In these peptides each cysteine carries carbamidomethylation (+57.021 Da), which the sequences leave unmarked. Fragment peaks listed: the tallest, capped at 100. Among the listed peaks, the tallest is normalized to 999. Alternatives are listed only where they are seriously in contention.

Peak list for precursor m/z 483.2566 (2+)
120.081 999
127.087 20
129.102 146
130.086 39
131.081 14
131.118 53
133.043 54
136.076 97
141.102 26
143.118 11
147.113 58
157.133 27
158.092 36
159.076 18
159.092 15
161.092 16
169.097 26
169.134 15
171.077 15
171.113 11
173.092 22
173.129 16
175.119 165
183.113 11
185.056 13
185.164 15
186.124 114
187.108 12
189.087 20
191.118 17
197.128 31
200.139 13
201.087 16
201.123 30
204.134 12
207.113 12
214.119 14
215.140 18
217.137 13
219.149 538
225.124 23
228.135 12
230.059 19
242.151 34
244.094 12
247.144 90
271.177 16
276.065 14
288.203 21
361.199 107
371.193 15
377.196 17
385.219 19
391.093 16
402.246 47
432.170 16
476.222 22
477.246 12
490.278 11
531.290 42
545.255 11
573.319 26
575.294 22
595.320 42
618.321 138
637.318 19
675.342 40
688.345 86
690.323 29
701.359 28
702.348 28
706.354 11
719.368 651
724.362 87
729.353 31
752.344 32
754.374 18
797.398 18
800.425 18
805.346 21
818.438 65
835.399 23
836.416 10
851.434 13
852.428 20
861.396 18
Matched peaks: 120.08 -> imm(F); 158.09 -> y1-NH3; 161.09 -> internal TS-CO; 171.08 -> internal TS-H2O; 173.13 -> internal VT-CO; 175.12 -> y1; 183.11 -> internal VT-H2O; 189.09 -> internal TS; 200.14 -> internal NL-CO; 201.12 -> internal VT; 219.15 -> a2; 228.14 -> internal NL; 244.09 -> internal EN; 247.14 -> b2; 271.18 -> y2-NH3; 288.20 -> y2; 385.22 -> y3-NH3; 402.25 -> y3; 432.17 -> internal TSEN; 531.29 -> y4; 618.32 -> y5; 701.36 -> y6-H2O; 702.35 -> y6-NH3; 719.37 -> y6; 800.43 -> y7-H2O; 818.44 -> y7
Match: FVTSENLR
Confidence in the match: secure, 99%
PTMs: none | Error: +0.9 ppm | Bond coverage: 7 of 7 | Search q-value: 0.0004 | Neutral mass: 964.499 Da

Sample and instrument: Digestion was done with trypsin. Run on Q Exactive HF, fragmented with HCD.